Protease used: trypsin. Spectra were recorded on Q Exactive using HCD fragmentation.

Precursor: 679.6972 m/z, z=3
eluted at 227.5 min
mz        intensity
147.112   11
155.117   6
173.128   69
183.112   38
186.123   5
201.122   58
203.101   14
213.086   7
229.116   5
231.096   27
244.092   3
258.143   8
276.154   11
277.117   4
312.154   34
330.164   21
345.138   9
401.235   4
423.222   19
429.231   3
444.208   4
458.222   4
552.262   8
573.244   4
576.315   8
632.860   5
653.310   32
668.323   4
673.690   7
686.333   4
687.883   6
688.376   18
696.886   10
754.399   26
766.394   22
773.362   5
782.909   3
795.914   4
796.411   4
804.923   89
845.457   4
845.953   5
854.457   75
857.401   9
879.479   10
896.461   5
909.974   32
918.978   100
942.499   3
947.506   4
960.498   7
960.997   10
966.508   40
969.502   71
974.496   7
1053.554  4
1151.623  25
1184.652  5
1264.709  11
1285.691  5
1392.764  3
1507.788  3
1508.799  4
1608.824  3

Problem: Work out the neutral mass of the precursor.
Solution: The calculation (m/z − 1.00728) × 3 returns 2036.070 Da.

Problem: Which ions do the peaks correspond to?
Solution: y15^2+ 918.98; y13^2+ 804.92; y14^2+ 854.46; y16^2+ 969.50; a2 173.13; b2 201.12; y8 966.51; b2-H2O 183.11; b3-H2O 312.15; y5 653.31; y15-H2O^2+ 909.97; internal TE 231.10; y12^2+ 754.40; y9 1151.62; y6 766.39; b3 330.16; y3 423.22; y11-NH3^2+ 688.38; internal TE-CO 203.10; y2 276.15; y1 147.11; y10 1264.71; y11^2+ 696.89; y7 879.48; y16-NH3^2+ 961.00; internal TDQ 345.14; y4 552.26; y2-H2O 258.14; y9^2+ 576.32; y16-H2O^2+ 960.50; prec-H2O^3+ 673.69; internal TE-H2O 213.09; y11-H2O^2+ 687.88; y14-H2O^2+ M+1 845.95; y10^2+ 632.86; internal EV 229.12; b7 773.36; y14-H2O^2+ 845.46; y13-NH3^2+ 796.41; internal EF 277.12; internal VTDQ 444.21; y13-H2O^2+ 795.91; a4 401.24; y12 M+1 1508.80; b9-H2O 1053.55; internal TDQL 458.22; y12 1507.79; b4 429.23; y13 1608.82; y11 1392.76; internal DQ 244.09

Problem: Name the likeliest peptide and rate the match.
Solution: VTEVTDQLK(+57.02)SLITEFEK (0.90)

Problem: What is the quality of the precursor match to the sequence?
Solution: Calculation gives m/z 679.6965, hence an error of +1.0 ppm.

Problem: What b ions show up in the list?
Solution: b2, b3, b4 and b7.

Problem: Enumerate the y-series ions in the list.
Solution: y1, y2, y3, y4, y5, y6, y7, y8, y9, y10, y11, y12, y13, y14, y15 and y16.